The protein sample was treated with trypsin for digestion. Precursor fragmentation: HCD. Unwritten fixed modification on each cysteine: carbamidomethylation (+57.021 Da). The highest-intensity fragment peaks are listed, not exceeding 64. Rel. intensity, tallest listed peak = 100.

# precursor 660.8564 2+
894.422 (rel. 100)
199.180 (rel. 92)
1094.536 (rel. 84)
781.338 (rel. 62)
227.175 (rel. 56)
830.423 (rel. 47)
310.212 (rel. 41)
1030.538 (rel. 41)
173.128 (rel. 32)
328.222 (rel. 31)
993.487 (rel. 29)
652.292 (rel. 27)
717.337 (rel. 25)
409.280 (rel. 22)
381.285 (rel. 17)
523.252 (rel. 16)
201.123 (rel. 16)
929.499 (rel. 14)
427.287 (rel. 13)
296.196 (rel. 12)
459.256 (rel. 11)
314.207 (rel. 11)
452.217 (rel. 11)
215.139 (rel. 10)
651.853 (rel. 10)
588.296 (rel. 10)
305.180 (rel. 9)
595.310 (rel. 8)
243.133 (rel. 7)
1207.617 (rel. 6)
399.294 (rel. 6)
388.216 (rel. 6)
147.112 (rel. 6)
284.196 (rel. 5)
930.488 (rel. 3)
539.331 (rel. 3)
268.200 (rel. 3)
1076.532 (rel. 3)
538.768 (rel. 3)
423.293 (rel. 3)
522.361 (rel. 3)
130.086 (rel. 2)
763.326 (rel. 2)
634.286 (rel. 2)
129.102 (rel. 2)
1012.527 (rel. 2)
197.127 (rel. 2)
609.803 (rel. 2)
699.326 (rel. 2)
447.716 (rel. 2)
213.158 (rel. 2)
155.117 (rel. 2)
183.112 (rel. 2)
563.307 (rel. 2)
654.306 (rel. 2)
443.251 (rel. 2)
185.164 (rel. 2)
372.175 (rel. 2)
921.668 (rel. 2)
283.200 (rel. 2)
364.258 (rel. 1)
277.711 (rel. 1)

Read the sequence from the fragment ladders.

The 2+ precursor ion, m/z 660.8564, has neutral mass 1319.698 Da.

y-ion ladder, read starting at the C-terminus, from H2O plus a proton (19.018):
y1 147.112: +128.094 = K
y3 305.180: +158.068 = perhaps A + S, or G + T (order unknown)
y4 452.217: +147.037 = M(+15.99)
y5 523.252: +71.035 = A
y6 652.292: +129.040 = E
y7 781.338: +129.046 = E
y8 894.422: +113.084 = L/I
y9 993.487: +99.065 = V
y10 1094.536: +101.049 = T
y11 1207.617: +113.081 = L/I
Spacing between the final y ion and MH+: 113.09 = L/I

The b ladder begins at 1.007 (a proton) and is read from the N-terminus:
b2 227.175: +226.168 = maybe L/I + L/I
b3 328.222: +101.047 = T
b4 427.287: +99.065 = V

Combined: LLTVLEEAM[Oxidation][158.068 Da]K. These steps give only the mass of each gap. L is written for L/I.

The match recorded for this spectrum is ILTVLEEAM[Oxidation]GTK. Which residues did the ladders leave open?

158.068 Da is GT, whose residues add up to 158.069.
Calculated mass 1319.701 Da; observed 1319.698 Da.

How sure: secure, 99%
Fragment annotation: 147.112 -> y1, 305.180 -> y3, 452.217 -> y4, 523.252 -> y5, 652.292 -> y6, 781.338 -> y7, 894.422 -> y8, 447.716 -> y8++, 993.487 -> y9, 1094.536 -> y10, 1207.617 -> y11, 227.175 -> b2, 328.222 -> b3, 427.287 -> b4, 129.102 -> y1-H2O, 130.086 -> y1-NH3, 388.216 -> y4-CH4SO, 459.256 -> y5-CH4SO, 588.296 -> y6-CH4SO, 634.286 -> y6-H2O, 717.337 -> y7-CH4SO, 763.326 -> y7-H2O, 830.423 -> y8-CH4SO, 1030.538 -> y10-CH4SO, 1076.532 -> y10-H2O, 538.768 -> y10-H2O++, 595.310 -> y11-H2O++, 310.212 -> b3-H2O, 409.280 -> b4-H2O, 522.361 -> b5-H2O, 199.180 -> a2, 399.294 -> a4, 651.853 -> parent-H2O++, 173.128 -> internal-TV-CO, 183.112 -> internal-TV-H2O, 185.164 -> internal-VL-CO, 197.127 -> internal-LT-H2O, 201.123 -> internal-TV, 213.158 -> internal-VL, 215.139 -> internal-LT, 243.133 -> internal-LE, 296.196 -> internal-LTV-H2O, 314.207 -> internal-LTV, 372.175 -> internal-LEE, 443.251 -> internal-TVLE